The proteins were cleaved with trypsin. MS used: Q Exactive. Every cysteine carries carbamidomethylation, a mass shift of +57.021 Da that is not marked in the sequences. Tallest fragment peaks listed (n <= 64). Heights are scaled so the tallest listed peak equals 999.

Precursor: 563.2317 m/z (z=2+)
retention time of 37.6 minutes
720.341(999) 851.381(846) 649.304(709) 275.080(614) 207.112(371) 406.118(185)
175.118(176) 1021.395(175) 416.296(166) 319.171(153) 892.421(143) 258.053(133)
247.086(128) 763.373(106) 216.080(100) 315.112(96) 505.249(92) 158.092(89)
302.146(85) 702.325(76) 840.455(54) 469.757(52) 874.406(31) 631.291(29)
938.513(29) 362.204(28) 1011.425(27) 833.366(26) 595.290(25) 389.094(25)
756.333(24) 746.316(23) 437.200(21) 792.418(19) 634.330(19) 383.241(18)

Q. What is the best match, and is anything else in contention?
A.
#1 NCMASGWSGR, probability 0.99

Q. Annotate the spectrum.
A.
mz,ion
175.118,y1+
319.171,y3+
505.249,y4+
649.304,y6+
720.341,y7+
851.381,y8+
275.080,b2+
406.118,b3+
158.092,y1-NH3+
302.146,y3-NH3+
631.291,y6-H2O+
702.325,y7-H2O+
833.366,y8-H2O+
258.053,b2-NH3+
389.094,b3-NH3+
247.086,a2+

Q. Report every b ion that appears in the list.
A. b2 and b3.

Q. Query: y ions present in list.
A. y1, y3, y4, y6, y7 and y8.

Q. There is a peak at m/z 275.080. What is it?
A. m/z 275.080 is assigned as b2+, that is, the first 2 residues (NC), charge 1+.